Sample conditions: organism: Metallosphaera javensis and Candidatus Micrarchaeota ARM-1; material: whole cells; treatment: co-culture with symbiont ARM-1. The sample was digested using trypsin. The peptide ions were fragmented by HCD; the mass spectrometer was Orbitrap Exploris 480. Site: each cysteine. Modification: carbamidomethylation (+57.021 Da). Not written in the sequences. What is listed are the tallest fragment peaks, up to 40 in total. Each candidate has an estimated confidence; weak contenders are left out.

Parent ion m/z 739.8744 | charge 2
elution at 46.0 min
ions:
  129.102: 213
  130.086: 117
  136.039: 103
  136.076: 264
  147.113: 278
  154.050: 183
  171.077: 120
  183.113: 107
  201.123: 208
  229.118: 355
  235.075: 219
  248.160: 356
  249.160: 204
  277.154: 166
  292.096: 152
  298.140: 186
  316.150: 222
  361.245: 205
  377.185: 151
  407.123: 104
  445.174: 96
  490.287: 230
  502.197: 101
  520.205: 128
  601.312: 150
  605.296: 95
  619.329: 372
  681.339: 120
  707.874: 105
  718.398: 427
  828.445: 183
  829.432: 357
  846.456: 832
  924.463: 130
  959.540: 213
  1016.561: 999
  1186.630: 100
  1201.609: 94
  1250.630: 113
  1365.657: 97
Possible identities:
* LDSM(ox)GIQVEQ(deam)LTK	0.99
PTMs: oxidation on M4 and deamidation on Q10
Molecular formula: C62H107N15O24S
Mass error: +0.6 ppm
Share of listed intensity explained: 79%
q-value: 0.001
Order not shown by the fragments: none
Assigned peaks: 147.113 -> y1; 248.160 -> y2; 361.245 -> y3; 490.287 -> y4; 619.329 -> y5; 718.398 -> y6; 846.456 -> y7; 959.540 -> y8; 1016.561 -> y9; 1250.630 -> y11; 1365.657 -> y12; 229.118 -> b2; 316.150 -> b3; 520.205 -> b5; 129.102 -> y1-H2O; 130.086 -> y1-NH3; 828.445 -> y7-H2O; 829.432 -> y7-NH3; 1186.630 -> y11-CH4SO; 298.140 -> b3-H2O; 445.174 -> b4-H2O; 502.197 -> b5-H2O; 201.123 -> a2; 707.874 -> p-CH4SO^2; 235.075 -> internal SM(ox); 292.096 -> internal SM(ox)G; 407.123 -> internal DSM(ox)G